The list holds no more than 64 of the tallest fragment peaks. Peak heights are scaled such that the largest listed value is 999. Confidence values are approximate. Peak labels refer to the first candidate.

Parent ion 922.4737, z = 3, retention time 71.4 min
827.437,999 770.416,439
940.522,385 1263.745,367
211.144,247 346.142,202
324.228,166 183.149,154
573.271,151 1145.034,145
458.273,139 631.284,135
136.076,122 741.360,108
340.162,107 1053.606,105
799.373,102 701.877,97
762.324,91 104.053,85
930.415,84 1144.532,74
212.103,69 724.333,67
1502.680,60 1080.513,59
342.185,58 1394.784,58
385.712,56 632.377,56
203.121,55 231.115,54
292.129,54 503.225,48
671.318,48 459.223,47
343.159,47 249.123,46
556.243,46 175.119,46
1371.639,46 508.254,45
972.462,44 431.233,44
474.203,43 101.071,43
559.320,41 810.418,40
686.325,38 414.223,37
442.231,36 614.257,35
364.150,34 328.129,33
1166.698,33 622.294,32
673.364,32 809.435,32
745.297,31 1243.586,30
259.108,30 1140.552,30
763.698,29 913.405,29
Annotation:
175.119: y1 +R
458.273: y4 +PVS
559.320: y5 +T
673.364: y6 +N
770.416: y7 +P
385.712: y7²⁺
827.437: y8 +G
414.223: y8²⁺
940.522: y9 +L
1053.606: y10 +L
1166.698: y11 +L
1263.745: y12 +P
632.377: y12²⁺
1394.784: y13 +M
231.115: b2 +VM
346.142: b3 +D
459.223: b4 +L
573.271: b5 +N
741.360: b7 +PA
1080.513: b10 +PNQ
1243.586: b11 +Y
1371.639: b12 +Q
1502.680: b13 +M
809.435: y8-H2O
810.418: y8-NH3
328.129: b3-H2O
556.243: b5-NH3
724.333: b7-NH3
203.121: a2
431.233: a4
183.149: int. PL-CO
211.144: int. PL
212.103: int. NP
292.129: int. QY
324.228: int. PLL
340.162: int. PNQ
342.185: int. MPL
343.159: int. DLN
474.203: int. MDLN
503.225: int. PNQY
508.254: int. PAPNQ
631.284: int. PNQYQ
671.318: int. PAPNQY
762.324: int. PNQYQM
101.071: immonium Q
104.053: immonium M
136.076: immonium Y
Proposed peptide: VMDLNPAPNQYQMPLLLGPNTPVSR [confident]
Modifications: none | Monoisotopic mass: 2764.4040 Da | Precursor mass error: -1.7 ppm | Intensity explained: 86% | Bonds covered: 18 of 24 | Protein: Protein CIMAP1C (CIMAP1C, Q8IXM7) | Measured neutral mass: 2764.399 Da | Residues the ladder does not order: V1-M2, P6-A7, P8-Q10, P22-S24

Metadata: Sample species: Homo sapiens. Experimental condition: material: ejaculated spermatozoa. The sample was digested using trypsin. The method of fragmentation was HCD.